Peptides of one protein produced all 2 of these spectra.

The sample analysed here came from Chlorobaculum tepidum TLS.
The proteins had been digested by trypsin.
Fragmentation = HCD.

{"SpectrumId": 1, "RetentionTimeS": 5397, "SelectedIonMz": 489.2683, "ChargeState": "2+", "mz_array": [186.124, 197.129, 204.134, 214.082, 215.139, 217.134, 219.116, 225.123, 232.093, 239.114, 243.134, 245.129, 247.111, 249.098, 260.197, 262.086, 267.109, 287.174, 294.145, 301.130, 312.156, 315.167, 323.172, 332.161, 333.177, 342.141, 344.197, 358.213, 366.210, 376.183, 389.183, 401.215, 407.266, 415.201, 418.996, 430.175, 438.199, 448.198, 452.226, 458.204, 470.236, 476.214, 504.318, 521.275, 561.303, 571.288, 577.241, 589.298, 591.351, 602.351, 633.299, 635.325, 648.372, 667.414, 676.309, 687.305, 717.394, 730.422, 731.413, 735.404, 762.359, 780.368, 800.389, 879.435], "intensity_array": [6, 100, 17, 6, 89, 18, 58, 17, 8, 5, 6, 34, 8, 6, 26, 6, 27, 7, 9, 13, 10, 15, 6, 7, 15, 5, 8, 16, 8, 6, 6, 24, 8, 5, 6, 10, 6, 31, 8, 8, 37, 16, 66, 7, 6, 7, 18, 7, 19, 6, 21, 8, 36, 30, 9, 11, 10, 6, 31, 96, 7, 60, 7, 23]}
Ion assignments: 260.197 y2 +IK; 407.266 y3 +F; 504.318 y4 +P; 591.351 y5 +S; 648.372 y6 +G; 735.404 y7 +S; 243.134 b2 +EL; 287.174 y5-H2O++; 717.394 y7-H2O; 225.123 b2-H2O; 312.156 b3-H2O; 215.139 a2; 214.082 internal-SGS-H2O; 232.093 internal-SGS; 332.161 internal-SPF; 358.213 internal-PFI; 389.183 internal-GSPF
Candidate peptides:
#1 ELSGSPFIK (confidence 0.99)

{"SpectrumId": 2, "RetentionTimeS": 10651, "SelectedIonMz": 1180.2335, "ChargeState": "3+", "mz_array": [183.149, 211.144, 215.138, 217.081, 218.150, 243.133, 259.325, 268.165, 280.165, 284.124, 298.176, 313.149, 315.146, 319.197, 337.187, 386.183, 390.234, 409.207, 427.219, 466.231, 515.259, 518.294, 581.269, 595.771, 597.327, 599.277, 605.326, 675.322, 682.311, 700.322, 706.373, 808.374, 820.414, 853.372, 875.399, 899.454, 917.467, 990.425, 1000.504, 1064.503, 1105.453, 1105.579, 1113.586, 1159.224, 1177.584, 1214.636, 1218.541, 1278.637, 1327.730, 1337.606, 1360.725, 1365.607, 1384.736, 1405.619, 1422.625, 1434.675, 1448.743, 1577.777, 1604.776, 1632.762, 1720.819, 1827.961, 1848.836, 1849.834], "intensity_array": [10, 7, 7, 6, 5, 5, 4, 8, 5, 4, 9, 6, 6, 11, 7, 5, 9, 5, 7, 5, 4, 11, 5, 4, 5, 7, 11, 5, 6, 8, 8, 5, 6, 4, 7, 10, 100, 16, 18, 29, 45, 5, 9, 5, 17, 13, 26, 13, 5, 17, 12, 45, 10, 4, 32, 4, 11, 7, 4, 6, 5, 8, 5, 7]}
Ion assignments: 218.150 y2 +AK; 319.197 y3 +T; 390.234 y4 +A; 518.294 y6 +GA; 605.326 y7 +S; 706.373 y8 +T; 820.414 y9 +N; 917.467 y10 +P; 1064.503 y11 +M(+15.99); 1177.584 y12 +L; 1278.637 y13 +T; 1448.743 y15 +GL; 1577.777 y16 +E; 675.322 b5; 875.399 b7 +AE; 990.425 b8 +D; 1105.453 b9 +D; 1218.541 b10 +L; 1365.607 b11 +F; 1422.625 b12 +G; 1632.762 b14 +PL; 1848.836 b16 +SE; 899.454 y10-H2O; 1000.504 y11-CH4SO; 1113.586 y12-CH4SO; 1214.636 y13-CH4SO; 1384.736 y15-CH4SO; 808.374 b14-NH3++; 1337.606 a11; 1604.776 a14; 183.149 internal-PL-CO; 211.144 internal-PL; 215.138 internal-LT; 217.081 internal-SE; 243.133 internal-EI; 268.165 internal-GPL; 280.165 internal-PLS-H2O; 298.176 internal-PLS; 313.149 internal-PNT; 427.219 internal-PLSE; 1849.834 b16 13C
Candidate peptides:
#1 FNREQAEDDLFGPLSEIEGLTLM(+15.99)PNTSGAATAK (confidence 0.99)

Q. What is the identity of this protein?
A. Thiazole synthase (thiG, Q8KEJ1).

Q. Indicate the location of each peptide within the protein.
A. FNREQAEDDLFGPLSEIEGLTLMPNTSGAATAK (47-79), ELSGSPFIK (90-98).

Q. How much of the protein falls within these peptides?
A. A total of 42 of 259 residues (16%).